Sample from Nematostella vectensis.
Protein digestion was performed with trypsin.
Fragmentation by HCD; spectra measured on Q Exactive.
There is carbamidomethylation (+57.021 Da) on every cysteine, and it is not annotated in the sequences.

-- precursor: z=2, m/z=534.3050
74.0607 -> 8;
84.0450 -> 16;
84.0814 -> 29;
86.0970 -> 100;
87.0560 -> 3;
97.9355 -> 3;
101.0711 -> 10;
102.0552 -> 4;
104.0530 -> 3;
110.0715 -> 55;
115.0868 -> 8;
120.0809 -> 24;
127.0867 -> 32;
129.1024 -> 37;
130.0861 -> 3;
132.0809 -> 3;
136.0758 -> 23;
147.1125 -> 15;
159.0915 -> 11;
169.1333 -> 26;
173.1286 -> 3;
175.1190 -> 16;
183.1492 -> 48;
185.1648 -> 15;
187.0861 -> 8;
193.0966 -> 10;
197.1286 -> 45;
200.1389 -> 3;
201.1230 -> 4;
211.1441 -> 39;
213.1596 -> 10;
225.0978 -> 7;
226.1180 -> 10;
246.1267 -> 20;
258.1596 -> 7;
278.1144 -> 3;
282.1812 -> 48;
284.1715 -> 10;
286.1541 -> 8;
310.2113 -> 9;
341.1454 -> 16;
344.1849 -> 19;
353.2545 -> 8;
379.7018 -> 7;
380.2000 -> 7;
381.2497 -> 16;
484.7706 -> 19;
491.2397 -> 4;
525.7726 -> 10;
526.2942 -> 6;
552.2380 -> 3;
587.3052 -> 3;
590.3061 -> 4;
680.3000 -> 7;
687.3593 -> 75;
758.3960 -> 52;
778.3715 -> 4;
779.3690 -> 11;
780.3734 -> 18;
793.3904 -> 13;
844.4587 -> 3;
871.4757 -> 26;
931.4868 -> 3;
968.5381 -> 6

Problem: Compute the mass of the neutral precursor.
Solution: Subtract 1.00728 from the m/z and multiply the result by 2: 1066.595 Da.

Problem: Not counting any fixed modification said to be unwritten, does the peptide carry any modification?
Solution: No, none.

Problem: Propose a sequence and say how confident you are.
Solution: VPIAPVANMR, probability 99%

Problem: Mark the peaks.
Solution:
| m/z | ion |
|---|---|
| 175.1190 | y1 |
| 491.2397 | y4 |
| 590.3061 | y5 |
| 687.3593 | y6 |
| 344.1849 | y6++ |
| 758.3960 | y7 |
| 379.7018 | y7++ |
| 871.4757 | y8 |
| 968.5381 | y9 |
| 484.7706 | y9++ |
| 197.1286 | b2 |
| 310.2113 | b3 |
| 381.2497 | b4 |
| 169.1333 | a2 |
| 353.2545 | a4 |
| 282.1812 | int PIA |
| 86.0970 | imm. L/I |
| 87.0560 | imm. N |
| 104.0530 | imm. M |

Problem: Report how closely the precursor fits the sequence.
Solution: The error is -0.3 ppm relative to the theoretical m/z of 534.3051.